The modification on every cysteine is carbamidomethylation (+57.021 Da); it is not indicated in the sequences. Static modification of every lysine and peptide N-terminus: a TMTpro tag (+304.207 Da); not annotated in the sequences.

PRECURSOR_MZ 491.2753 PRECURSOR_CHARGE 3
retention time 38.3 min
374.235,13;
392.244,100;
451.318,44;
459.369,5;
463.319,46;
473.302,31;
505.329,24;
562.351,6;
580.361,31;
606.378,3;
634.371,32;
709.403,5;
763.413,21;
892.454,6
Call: SLEEEEK
Match confidence: fairly confident, 90%
Close rivals: SIEEEEK [doubtful, 5%]
These differ only by I and L, which have the same mass.
PTMs: only the fixed ones; Molecular formula: C51[13C]14H108N10[15N]4O23; Precursor neutral mass: 1470.804 Da
Labelled peaks (first sequence): b1 392.244, y1 451.318, b2 505.329, y2-H2O 562.351, y2 580.361, a3 606.378, b3 634.371, y3 709.403, b4 763.413, b5 892.454

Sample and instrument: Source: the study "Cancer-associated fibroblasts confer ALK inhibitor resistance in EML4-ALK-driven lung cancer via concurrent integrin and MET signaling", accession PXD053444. Biological source: Homo sapiens. Recorded for this sample: run type: fraction series; extract: whole proteome (no phospho-enrichment); tmt channels: vehicle (DMSO) or ALK inhibitor (AL1), monoculture or coculture with fibroblasts, 4 replicates each; fraction: 05. Cleavage enzyme: trypsin. The mass spectrometer used for acquisition was Q Exactive.